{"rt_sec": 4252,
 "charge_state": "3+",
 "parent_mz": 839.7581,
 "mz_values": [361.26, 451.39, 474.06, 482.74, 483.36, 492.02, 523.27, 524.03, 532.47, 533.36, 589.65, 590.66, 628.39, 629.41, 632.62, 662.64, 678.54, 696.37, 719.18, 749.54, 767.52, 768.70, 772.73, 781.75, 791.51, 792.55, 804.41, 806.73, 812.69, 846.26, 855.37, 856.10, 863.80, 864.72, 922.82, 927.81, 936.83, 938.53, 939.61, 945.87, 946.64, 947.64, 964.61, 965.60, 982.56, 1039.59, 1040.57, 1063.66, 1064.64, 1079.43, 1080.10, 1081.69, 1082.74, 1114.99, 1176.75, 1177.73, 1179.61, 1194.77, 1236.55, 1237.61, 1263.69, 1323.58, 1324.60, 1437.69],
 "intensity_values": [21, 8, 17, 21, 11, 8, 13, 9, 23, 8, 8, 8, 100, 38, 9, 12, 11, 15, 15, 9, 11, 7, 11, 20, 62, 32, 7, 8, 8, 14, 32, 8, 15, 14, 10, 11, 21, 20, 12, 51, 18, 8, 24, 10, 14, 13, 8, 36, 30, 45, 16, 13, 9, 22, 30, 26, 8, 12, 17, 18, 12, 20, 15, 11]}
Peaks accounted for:
- 361.26: y3
- 492.02: b6^2
- 628.39: y6
- 629.41: y6 M+1
- 662.64: y13^2
- 696.37: b3
- 719.18: y14^2
- 749.54: b4-H2O
- 767.52: b4
- 791.51: y7
- 792.55: y7 M+1
- 938.53: y8
- 939.61: y8 M+1
- 945.87: b15^2
- 964.61: b6-H2O
- 965.60: b6-H2O M+1
- 982.56: b6
- 1039.59: y9
- 1063.66: b7-H2O
- 1064.64: b7-H2O M+1
- 1079.43: b18^2
- 1081.69: b7
- 1082.74: b7 M+1
- 1176.75: b8-H2O
- 1179.61: y11-H2O
- 1194.77: b8
- 1237.61: y12-NH3
- 1263.69: b9
- 1323.58: y13
- 1324.60: y13 M+1
Top hit: (itraq8)-DLYANTVLS(-h2o)GGTTM(ox)YPGIADR
Probability correct: 0.35
Lower-ranked matches: (itraq8)-DLYANTVLSGGT(-h2o)TM(ox)YPGIADR - 0.30; (itraq8)-DLYANT(-h2o)VLSGGTTM(ox)YPGIADR - 0.20
Too few site-determining ions to place the modification firmly.
Precursor neutral mass: 2516.252 Da

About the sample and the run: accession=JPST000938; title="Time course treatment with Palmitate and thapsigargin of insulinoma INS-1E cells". This one is from Rattus rattus. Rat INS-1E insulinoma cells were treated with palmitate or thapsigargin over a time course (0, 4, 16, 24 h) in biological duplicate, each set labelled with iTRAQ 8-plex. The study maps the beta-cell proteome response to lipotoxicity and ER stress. Recorded for this sample: material: INS-1E insulinoma cells; strain: INS-1E. Proteins were digested with trypsin. Fragmentation: CID; instrument: LTQ Orbitrap Velos. Fragments were measured at unit resolution, so match them within 0.5 m/z.